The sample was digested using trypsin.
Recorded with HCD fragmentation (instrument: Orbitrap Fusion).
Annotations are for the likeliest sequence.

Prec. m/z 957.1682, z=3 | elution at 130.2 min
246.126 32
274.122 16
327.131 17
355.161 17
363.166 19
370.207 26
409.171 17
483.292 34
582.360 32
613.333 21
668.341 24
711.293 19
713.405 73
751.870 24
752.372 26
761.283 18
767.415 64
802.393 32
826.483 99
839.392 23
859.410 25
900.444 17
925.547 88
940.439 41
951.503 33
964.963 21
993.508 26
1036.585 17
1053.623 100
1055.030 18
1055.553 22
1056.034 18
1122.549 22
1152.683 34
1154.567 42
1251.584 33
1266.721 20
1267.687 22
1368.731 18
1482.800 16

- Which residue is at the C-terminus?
  Arginine (R).

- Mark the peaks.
  370.21 -> y4, 483.29 -> y5 +L, 582.36 -> y6 +V, 713.41 -> y7 +M, 826.48 -> y8 +L, 925.55 -> y9 +V, 1053.62 -> y10 +Q, 1152.68 -> y11 +V, 1266.72 -> y12 +N, 1482.80 -> y14 +DT, 274.12 -> b2 +C(cam)L, 668.34 -> b5 +LDR(+10), 767.42 -> b6 +V, 993.51 -> b8 +PE, 1122.55 -> b9 +E, 1251.58 -> b10 +E, 751.87 -> b12²⁺ +K(+8)D, 802.39 -> b13²⁺ +T, 859.41 -> b14²⁺ +N, 1036.59 -> y10-NH3, 900.44 -> b15-NH3²⁺, 246.13 -> a2, 951.50 -> p-NH3³⁺, 752.37 -> b12²⁺ M+1

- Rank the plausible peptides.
    C(cam)LLDR(+10)VPEEEK(+8)DTNVQVLMVLGAGR(+10) (high)

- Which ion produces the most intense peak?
  Assignment for m/z 1053.623: y10, i.e. the last 10 residues (QVLMVLGAGR), charge 1+.

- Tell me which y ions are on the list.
  y4, y5, y6, y7, y8, y9, y10, y11, y12 and y14.

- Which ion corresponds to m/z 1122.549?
  For m/z 1122.549, the assignment is b9: the first 9 residues (CLLDRVPEE), charge 1+.